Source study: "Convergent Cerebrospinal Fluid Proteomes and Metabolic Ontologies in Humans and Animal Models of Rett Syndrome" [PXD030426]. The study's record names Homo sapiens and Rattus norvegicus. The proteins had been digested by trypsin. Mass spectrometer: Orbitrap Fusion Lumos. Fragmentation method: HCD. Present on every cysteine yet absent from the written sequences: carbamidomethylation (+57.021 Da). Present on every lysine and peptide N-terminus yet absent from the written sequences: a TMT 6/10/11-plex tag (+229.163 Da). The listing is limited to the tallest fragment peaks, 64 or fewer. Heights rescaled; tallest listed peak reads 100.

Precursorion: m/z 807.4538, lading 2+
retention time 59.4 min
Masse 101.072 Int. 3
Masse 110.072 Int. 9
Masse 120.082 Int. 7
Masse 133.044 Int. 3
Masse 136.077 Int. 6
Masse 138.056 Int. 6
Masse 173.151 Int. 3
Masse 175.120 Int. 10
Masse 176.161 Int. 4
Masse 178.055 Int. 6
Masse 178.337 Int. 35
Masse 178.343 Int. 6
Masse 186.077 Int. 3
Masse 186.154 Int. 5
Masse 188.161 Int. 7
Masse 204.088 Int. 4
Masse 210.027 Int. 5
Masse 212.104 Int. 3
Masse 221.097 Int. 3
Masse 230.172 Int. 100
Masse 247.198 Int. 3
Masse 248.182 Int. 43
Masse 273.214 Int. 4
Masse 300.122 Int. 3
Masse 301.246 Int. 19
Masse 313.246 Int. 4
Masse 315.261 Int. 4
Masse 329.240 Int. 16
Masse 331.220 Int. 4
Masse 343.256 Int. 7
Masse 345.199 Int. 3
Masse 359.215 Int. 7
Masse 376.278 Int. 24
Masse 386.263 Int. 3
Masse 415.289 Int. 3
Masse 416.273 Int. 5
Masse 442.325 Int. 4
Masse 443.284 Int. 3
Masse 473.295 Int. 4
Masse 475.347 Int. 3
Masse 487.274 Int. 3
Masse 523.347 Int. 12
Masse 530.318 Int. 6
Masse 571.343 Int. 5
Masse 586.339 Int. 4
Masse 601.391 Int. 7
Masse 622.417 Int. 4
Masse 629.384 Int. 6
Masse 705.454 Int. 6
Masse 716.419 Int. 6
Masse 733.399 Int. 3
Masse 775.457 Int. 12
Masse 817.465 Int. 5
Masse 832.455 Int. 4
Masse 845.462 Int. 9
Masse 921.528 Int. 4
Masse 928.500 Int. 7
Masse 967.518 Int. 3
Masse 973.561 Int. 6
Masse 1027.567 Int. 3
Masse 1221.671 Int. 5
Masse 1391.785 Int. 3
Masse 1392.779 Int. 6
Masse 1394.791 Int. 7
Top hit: VSGGVSEM(ox)VFK - 99%
Mods: oxidation on M8
Chemical formula: C66[13C]8H122N14[15N]2O21S
Precursor mass error: +1.9 ppm
Cleavages seen: 10 of 10
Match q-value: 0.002
Protein match: Receptor-type tyrosine-protein phosphatase zeta (PTPRZ1, P23471)
Measured neutral mass: 1612.893 Da
Ion assignments: 376.278 = y1, 523.347 = y2, 622.417 = y3, 329.240 = b1, 416.273 = b2, 473.295 = b3, 530.318 = b4, 629.384 = b5, 716.419 = b6, 845.462 = b7, 705.454 = y4-CH4SO, 921.528 = y6-CH4SO, 967.518 = y6-H2O, 1221.671 = y10-CH4SO, 928.500 = b8-CH4SO, 1027.567 = b9-CH4SO, 301.246 = a1, 601.391 = a5, 817.465 = a7, 775.457 = prec-CH4SO^2, 120.082 = immonium F, 230.172 = intact tag